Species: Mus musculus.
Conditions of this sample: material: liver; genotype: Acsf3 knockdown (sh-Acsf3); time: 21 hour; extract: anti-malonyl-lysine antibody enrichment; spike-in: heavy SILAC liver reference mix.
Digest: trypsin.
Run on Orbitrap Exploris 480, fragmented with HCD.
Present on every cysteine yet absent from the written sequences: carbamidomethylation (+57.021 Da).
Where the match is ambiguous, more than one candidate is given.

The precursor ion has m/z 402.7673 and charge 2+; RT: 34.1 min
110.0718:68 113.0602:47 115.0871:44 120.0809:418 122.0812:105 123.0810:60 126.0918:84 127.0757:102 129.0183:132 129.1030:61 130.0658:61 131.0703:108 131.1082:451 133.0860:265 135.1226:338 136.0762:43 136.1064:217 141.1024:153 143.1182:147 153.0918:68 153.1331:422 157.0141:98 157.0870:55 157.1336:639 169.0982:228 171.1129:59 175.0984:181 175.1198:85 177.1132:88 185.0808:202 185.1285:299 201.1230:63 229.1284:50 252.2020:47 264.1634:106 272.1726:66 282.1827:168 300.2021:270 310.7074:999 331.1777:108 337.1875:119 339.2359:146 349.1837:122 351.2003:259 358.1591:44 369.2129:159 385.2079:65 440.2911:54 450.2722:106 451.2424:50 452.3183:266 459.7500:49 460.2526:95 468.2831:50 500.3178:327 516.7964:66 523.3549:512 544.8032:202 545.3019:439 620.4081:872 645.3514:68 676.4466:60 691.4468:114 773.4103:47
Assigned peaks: 135.1226 [y1-H2O] | 136.1064 [y1-NH3] | 141.1024 [internal AP-CO] | 153.1331 [y1] | 157.1336 [a2] | 169.0982 [internal AP] | 185.1285 [b2] | 201.1230 [internal LS] | 252.2020 [y2] | 282.1827 [b3] | 310.7074 [y6++] | 339.2359 [y3] | 369.2129 [internal PALS] | 452.3183 [y4] | 468.2831 [internal PALSV] | 523.3549 [y5] | 620.4081 [y6] | 691.4468 [y7]
Sequences that fit: {"LAPALSVK[Label:13C(6)]": "99%"}
Elemental formula: C31[13C]6H67N9O10
Cleavages seen: 7 of 7
Species: Mus musculus